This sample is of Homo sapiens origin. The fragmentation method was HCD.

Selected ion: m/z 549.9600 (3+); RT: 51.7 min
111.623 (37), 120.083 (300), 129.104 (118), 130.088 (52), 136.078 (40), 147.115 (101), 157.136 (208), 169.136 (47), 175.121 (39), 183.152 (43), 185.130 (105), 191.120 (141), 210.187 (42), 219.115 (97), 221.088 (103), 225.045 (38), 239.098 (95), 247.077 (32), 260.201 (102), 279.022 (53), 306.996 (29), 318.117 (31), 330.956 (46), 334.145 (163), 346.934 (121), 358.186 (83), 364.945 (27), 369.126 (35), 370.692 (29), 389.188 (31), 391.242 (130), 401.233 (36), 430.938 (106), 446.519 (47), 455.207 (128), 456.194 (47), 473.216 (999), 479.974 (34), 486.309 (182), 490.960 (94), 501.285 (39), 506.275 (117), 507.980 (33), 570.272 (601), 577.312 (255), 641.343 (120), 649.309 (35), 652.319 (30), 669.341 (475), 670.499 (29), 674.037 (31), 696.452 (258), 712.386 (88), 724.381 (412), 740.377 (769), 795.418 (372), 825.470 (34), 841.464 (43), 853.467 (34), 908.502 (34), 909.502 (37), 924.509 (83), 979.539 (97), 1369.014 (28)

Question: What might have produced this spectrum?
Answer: RSNDPVAIAFADMLK
How sure: firm

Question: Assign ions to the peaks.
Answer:
  120.083 Imm-F
  129.104 y1-H2O
  130.088 y1-NH3
  147.115 y1
  157.136 int AI-CO
  185.130 int AI
  191.120 int AF-CO
  219.115 int AF
  247.077 int DM
  260.201 y2
  318.117 int ADM
  334.145 int FAD
  358.186 b3
  370.692 b7²⁺
  391.242 y3
  455.207 b4-H2O
  456.194 b4-NH3
  473.216 b4
  506.275 y4
  570.272 b5
  577.312 y5
  641.343 a6
  652.319 b6-NH3
  669.341 b6
  712.386 a7
  724.381 y6
  740.377 b7
  795.418 y7
  825.470 a8
  853.467 b8
  908.502 y8
  909.502 y8 13C
  924.509 b9
  979.539 y9